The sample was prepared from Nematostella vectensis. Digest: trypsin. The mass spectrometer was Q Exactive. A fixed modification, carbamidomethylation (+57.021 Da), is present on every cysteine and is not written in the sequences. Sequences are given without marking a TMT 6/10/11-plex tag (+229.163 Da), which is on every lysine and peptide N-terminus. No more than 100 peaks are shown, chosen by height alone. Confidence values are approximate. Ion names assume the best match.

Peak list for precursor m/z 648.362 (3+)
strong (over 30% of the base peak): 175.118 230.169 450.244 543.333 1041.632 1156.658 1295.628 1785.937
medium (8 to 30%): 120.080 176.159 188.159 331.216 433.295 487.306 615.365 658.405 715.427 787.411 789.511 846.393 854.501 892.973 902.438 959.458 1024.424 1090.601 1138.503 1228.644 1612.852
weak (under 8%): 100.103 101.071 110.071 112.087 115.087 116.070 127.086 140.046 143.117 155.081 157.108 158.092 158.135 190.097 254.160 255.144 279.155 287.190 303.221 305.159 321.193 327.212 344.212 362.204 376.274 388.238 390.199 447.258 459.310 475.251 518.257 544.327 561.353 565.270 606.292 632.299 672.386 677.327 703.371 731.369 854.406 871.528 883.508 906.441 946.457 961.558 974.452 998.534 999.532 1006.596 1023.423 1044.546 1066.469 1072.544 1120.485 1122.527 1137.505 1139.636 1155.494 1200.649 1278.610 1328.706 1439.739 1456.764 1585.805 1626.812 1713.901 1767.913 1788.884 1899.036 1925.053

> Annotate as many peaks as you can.
y1 +K: 376.274
y2 +G: 433.295
y3 +Q: 561.353
y4 +P: 658.405
y5 +G: 715.427
y6 +R: 871.528
y8 +GI: 1041.632
y9 +D: 1156.658
y11 +GD: 1328.706
y12 +Q: 1456.764
y14 +GV: 1612.852
b1 +T: 331.216
b2 +G: 388.238
b3 +V: 487.306
b4 +Q: 615.365
b5 +G: 672.386
b6 +D: 787.411
b7 +D: 902.438
b8 +G: 959.458
b9 +I: 1072.544
b10 +R: 1228.644
y3-NH3: 544.327
y4-NH3++: 321.193
y6-NH3: 854.501
y9-NH3: 1139.636
y12-NH3: 1439.739
a1: 303.221
a3: 459.310
a9: 1044.546
a10: 1200.649
int(GIR): 327.212
imm. Q: 101.071
imm. R-NH3: 112.087
intact tag: 230.169

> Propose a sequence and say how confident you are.
TGVQGDDGIRGPQGK
Estimated probability: 99%

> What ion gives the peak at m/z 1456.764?
What appears at m/z 1456.764 is y12, namely the last 12 residues (QGDDGIRGPQGK), charge 1+.

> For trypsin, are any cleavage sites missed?
Missed after R10; count 1.

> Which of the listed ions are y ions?
y1, y2, y3, y4, y5, y6, y8, y9, y11, y12 and y14.

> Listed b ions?
b1, b2, b3, b4, b5, b6, b7, b8, b9 and b10.